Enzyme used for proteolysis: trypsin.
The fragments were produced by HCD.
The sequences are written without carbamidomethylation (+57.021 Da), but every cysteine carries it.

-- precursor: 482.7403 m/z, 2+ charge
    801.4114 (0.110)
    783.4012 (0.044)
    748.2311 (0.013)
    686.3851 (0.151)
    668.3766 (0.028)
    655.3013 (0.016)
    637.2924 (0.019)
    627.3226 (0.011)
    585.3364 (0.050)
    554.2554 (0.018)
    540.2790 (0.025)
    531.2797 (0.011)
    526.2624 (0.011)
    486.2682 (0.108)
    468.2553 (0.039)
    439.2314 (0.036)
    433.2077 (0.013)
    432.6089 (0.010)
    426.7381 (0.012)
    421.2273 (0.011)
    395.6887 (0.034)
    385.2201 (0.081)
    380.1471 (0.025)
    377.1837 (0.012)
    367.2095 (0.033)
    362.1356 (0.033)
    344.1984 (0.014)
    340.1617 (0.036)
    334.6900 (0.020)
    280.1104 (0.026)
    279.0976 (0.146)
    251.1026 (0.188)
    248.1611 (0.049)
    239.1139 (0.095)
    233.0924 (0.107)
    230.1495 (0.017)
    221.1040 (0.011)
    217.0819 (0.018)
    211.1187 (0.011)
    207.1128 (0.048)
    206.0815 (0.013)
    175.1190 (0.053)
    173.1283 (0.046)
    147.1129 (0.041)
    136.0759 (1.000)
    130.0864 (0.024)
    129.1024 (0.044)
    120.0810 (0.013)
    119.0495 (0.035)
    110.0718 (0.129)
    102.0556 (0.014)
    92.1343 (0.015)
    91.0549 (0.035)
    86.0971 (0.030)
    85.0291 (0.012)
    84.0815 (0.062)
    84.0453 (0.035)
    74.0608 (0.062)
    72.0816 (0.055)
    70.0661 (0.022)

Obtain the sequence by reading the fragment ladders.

The precursor appears at m/z 482.7403 with charge 2+; its neutral mass is 963.466 Da.

Reading from the C-terminal end, the y series starts at water plus a proton (19.018):
y1 147.1129: +128.0951 = K
y2 248.1611: +101.0482 = T
y3 385.2201: +137.0590 = H
y4 486.2682: +101.0481 = T
y5 585.3364: +99.0682 = V
y6 686.3851: +101.0487 = T
y7 801.4114: +115.0263 = D
Between the last y ion and the whole peptide (MH+): 163.06 = Y

From the N-terminus, the b series, with one proton (1.007) as its origin:
b2 279.0976: +278.0903 = possibly D + Y, or F + M, or M + M(+15.99) (order not shown)
b3 380.1471: +101.0495 = T

The peptide comes out as YDTVTHTK, calculated mass 963.466 Da.

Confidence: confident
Peak assignments: y1 147.1129, y2 248.1611, y3 385.2201, y4 486.2682, y5 585.3364, y6 686.3851, y7 801.4114, b2 279.0976, b3 380.1471, y1-H2O 129.1024, y1-NH3 130.0864, y2-H2O 230.1495, y3-H2O 367.2095, y4-H2O 468.2553, y6-H2O 668.3766, y6-H2O 2+ 334.6900, y7-H2O 783.4012, b3-H2O 362.1356, a2 251.1026, int TH-CO 211.1187, int DT 217.0819, int TH-H2O 221.1040, int TH 239.1139, int THT 340.1617, int TVTH 439.2314, immonium V 72.0816, immonium T 74.0608, immonium K-NH3 84.0815, immonium H 110.0718, immonium Y 136.0759